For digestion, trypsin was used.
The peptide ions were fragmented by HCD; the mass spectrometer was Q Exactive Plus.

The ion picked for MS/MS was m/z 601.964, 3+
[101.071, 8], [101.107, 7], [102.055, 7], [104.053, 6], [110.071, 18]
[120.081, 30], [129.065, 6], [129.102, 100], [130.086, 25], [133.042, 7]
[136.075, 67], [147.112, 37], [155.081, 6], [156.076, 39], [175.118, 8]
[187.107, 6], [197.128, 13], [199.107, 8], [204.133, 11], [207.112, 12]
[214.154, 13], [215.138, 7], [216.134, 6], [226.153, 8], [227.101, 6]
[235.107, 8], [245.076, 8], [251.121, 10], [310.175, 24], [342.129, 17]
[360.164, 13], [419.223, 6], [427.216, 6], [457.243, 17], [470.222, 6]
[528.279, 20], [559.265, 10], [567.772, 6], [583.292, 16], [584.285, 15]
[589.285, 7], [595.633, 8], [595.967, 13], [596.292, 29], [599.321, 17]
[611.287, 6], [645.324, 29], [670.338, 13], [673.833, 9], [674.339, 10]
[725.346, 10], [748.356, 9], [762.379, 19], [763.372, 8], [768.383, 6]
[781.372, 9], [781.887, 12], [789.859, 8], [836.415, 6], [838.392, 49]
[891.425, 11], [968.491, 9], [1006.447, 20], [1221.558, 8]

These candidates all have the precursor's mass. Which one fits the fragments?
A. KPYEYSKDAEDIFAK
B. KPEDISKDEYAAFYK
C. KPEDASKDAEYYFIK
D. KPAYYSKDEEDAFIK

B - KPEDISKDEYAAFYK.

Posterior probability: 0.99
Fragment assignments: 147.112 (y1), 310.175 (y2), 457.243 (y3), 528.279 (y4), 599.321 (y5), 762.379 (y6), 891.425 (y7), 1006.447 (y8), 567.772 (y9++), 611.287 (y10++), 725.346 (y12++), 789.859 (y13++), 838.392 (y14++), 226.153 (b2), 470.222 (b4), 670.338 (b6), 129.102 (y1-H2O), 130.086 (y1-NH3), 559.265 (y9-NH3++), 227.101 (b4-NH3++), 101.107 (a1), 596.292 (p-NH3+++), 207.112 (internal YA-CO), 216.134 (internal SK), 235.107 (internal YA), 245.076 (internal ED), 342.129 (internal PED), 102.055 (immonium E), 120.081 (immonium F), 136.075 (immonium Y)